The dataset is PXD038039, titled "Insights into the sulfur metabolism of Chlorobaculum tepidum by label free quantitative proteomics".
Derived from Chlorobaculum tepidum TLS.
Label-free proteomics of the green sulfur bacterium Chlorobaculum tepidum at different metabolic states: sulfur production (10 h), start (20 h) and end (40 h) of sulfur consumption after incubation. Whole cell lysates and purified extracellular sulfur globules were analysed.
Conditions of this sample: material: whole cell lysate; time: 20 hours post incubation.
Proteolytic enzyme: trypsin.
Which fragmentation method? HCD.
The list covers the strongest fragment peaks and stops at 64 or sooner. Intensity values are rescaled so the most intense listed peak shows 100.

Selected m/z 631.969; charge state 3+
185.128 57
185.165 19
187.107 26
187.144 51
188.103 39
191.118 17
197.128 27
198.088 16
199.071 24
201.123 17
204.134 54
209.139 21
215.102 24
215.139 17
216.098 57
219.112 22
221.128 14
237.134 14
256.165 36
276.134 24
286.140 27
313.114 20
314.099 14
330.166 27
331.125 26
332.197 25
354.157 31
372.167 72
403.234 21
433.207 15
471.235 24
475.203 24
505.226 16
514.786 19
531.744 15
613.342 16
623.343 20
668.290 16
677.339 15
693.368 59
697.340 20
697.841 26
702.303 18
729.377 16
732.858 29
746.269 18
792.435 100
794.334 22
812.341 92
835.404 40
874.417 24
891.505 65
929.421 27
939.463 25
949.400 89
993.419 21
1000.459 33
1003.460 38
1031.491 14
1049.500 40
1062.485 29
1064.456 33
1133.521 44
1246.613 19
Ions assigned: 187.107 y2-NH3, 188.103 a2, 198.088 b2-H2O, 199.071 b2-NH3, 204.134 y2, 216.098 b2, 286.140 int(DVA), 313.114 b3-H2O, 314.099 b3-NH3, 331.125 b3, 332.197 int(AFI), 403.234 int(AFIA), 433.207 int(DVAF), 475.203 y9 2+, 505.226 y5, 531.744 y10 2+, 668.290 y6, 697.340 y13 2+, 697.841 y13 2+ isotope, 732.858 y14 2+, 794.334 y8-H2O, 812.341 y8, 949.400 y9, 1062.485 y10, 1133.521 y11, 1246.613 y12
Peptide matches:
* NTDVAFIALHGSYGEDGK, confident, 99%
PTMs: none
Share of listed intensity explained: 41%
Organism: Chlorobaculum tepidum
Precursor neutral mass: 1892.885 Da
Order not fixed by the main ion series: N1-T2, G11-S12, G14-D16, G17-K18
Probable co-eluting peptide: SFHVVSAGFGVR [z=2] - 372.167 b3, 471.235 b4, 693.368 y7, 792.435 y8, 891.505 y9